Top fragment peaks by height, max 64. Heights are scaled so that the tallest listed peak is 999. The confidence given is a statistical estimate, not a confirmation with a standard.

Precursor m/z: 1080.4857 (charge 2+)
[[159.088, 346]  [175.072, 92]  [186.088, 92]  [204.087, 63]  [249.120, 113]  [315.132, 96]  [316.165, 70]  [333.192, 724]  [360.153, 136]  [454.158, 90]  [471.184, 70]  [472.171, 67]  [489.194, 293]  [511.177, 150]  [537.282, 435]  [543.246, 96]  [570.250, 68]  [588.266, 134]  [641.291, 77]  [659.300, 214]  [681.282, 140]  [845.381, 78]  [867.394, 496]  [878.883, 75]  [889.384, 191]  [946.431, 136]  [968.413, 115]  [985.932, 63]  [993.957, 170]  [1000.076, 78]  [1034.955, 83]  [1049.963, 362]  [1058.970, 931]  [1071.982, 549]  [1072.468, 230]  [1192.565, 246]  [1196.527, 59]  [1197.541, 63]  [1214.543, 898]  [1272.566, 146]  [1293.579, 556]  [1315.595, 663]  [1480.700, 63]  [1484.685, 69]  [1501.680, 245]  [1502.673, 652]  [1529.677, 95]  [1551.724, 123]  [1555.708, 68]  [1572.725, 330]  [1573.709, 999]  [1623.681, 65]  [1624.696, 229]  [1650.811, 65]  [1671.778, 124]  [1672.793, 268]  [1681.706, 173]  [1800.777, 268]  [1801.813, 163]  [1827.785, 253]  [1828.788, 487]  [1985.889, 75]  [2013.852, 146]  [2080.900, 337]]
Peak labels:
ion	m/z
y2+	333.19
y4+	537.28
y7+	867.39
y10+	1214.54
y11+	1315.60
y12+	1501.68
y13+	1572.73
y14+	1671.78
y17+	1985.89
b2+	175.07
b4+	360.15
b5+	489.19
b6+	588.27
b7+	659.30
b8+	845.38
b9+	946.43
b12+	1293.58
b15+	1623.68
b17+	1827.79
b18+	2013.85
y2-NH3+	316.17
y10-H2O+	1196.53
y10-NH3+	1197.54
y13-NH3+	1555.71
b5-H2O+	471.18
b5-NH3+	472.17
b6-H2O+	570.25
b7-H2O+	641.29
parent-NH3++	1071.98
int. GQ	186.09
int. GQE	315.13
b17+ iso1	1828.79
Putative peptide: SSGQEVAWTPIDNSEGFWK with a sodium ion in place of a proton (+21.982 Da); the site is not settled
Certainty: 90%
Could also be: none
From protein: Peptidase A1 domain-containing protein (SMACR_07843, A0A8S8ZLD4); Taxon: Sordaria macrospora; Measured neutral mass: 2158.957 Da

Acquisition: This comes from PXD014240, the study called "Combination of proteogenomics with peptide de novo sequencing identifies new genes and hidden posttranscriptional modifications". Species of origin: Sordaria macrospora. The proteins underwent trypsin digestion.